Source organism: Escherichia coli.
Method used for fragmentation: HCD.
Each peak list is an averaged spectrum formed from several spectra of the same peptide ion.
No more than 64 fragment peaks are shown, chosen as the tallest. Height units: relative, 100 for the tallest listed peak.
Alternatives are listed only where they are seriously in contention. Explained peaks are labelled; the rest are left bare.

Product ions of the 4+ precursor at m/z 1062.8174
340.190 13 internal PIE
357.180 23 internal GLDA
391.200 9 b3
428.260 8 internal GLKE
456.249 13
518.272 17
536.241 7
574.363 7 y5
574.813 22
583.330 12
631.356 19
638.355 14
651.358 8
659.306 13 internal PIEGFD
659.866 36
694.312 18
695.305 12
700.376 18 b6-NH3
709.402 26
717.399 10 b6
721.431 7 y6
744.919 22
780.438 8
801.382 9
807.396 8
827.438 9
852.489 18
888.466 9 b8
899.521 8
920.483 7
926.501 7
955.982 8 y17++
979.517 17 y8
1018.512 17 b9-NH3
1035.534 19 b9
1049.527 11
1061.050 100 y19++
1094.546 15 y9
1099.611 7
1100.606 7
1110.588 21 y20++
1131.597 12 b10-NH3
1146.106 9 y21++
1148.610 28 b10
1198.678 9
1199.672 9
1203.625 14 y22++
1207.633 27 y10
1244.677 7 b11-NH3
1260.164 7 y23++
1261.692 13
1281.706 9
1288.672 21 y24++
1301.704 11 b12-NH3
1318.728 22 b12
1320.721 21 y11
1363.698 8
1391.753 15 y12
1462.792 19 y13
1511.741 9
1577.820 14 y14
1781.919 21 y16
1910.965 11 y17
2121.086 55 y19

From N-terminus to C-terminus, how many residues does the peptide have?
40 residues long.

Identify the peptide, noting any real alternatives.
  QVYLNVGNFLLGVAALGLDAVPIEGFDAAILDEEFGLKEK | 99%

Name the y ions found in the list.
y5, y6, y8, y9, y10, y11, y12, y13, y14, y16, y17, y19, y20, y21, y22, y23 and y24.